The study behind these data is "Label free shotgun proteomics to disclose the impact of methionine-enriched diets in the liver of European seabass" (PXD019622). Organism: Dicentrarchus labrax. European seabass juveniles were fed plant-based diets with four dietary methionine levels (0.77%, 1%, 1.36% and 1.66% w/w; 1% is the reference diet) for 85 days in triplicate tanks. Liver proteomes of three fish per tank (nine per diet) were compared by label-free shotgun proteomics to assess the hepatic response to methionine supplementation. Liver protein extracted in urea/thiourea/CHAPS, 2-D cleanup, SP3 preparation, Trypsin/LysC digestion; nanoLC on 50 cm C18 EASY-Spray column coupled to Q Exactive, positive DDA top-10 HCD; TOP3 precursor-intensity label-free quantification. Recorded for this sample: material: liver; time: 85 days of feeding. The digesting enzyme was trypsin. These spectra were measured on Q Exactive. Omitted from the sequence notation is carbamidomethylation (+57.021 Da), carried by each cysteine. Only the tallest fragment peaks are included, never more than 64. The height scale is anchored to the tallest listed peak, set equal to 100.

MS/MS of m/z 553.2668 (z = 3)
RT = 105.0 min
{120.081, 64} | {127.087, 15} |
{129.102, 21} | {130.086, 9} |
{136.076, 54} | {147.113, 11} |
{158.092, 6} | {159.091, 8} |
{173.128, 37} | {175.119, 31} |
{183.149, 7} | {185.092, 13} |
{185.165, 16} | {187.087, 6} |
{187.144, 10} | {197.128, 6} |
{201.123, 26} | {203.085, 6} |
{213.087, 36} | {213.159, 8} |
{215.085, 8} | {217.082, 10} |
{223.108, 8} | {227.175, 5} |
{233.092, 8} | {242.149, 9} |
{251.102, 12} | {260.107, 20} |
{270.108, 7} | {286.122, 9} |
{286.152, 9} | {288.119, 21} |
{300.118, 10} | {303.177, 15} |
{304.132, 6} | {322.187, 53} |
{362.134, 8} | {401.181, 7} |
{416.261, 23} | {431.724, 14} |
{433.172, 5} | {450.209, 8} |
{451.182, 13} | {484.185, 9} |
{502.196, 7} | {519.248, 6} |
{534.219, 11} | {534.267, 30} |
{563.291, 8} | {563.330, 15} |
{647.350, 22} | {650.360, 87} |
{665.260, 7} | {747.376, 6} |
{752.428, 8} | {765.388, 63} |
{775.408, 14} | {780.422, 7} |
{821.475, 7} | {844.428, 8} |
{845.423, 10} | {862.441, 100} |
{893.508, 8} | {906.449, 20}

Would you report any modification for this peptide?
Modifications to report: none.

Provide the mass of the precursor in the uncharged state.
Neutral mass: 1656.779 Da; formula: (m/z − 1.00728) × 3.

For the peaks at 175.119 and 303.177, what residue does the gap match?
They sit 128.058 apart, and that matches glutamine (Q) (residue mass 128.059).

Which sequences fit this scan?
  YSEAMTLPDSFIQR (very high, 99%)

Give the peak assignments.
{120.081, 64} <imm F> | {127.087, 15} <?> |
{129.102, 21} <?> | {130.086, 9} <?> |
{136.076, 54} <imm Y> | {147.113, 11} <?> |
{158.092, 6} <y1-17> | {159.091, 8} <?> |
{173.128, 37} <?> | {175.119, 31} <y1> |
{183.149, 7} <?> | {185.092, 13} <PD-28 internal> |
{185.165, 16} <?> | {187.087, 6} <?> |
{187.144, 10} <?> | {197.128, 6} <?> |
{201.123, 26} <?> | {203.085, 6} <AM internal> |
{213.087, 36} <PD internal> | {213.159, 8} <?> |
{215.085, 8} <?> | {217.082, 10} <SE internal> |
{223.108, 8} <a2> | {227.175, 5} <?> |
{233.092, 8} <b2-18> | {242.149, 9} <IQ internal> |
{251.102, 12} <b2> | {260.107, 20} <?> |
{270.108, 7} <SEA-18 internal> | {286.122, 9} <AMT-18 internal> |
{286.152, 9} <y2-17> | {288.119, 21} <SEA internal> |
{300.118, 10} <PDS internal> | {303.177, 15} <y2> |
{304.132, 6} <AMT internal> | {322.187, 53} <?> |
{362.134, 8} <b3-18> | {401.181, 7} <?> |
{416.261, 23} <y3> | {431.724, 14} <y7^2> |
{433.172, 5} <b4-18> | {450.209, 8} <?> |
{451.182, 13} <b4> | {484.185, 9} <?> |
{502.196, 7} <?> | {519.248, 6} <?> |
{534.219, 11} <?> | {534.267, 30} <?> |
{563.291, 8} <?> | {563.330, 15} <y4> |
{647.350, 22} <?> | {650.360, 87} <y5> |
{665.260, 7} <b6-18> | {747.376, 6} <y6-18> |
{752.428, 8} <?> | {765.388, 63} <y6> |
{775.408, 14} <?> | {780.422, 7} <?> |
{821.475, 7} <?> | {844.428, 8} <y7-18> |
{845.423, 10} <?> | {862.441, 100} <y7> |
{893.508, 8} <?> | {906.449, 20} <?>
Another precursor seems to contribute: SLMQLPDFR, 2+, precursor 553.79. Ions: 201.123 = b2, 322.187 = y2, 534.267 = y4, 647.350 = y5, 775.408 = y6, 906.449 = y7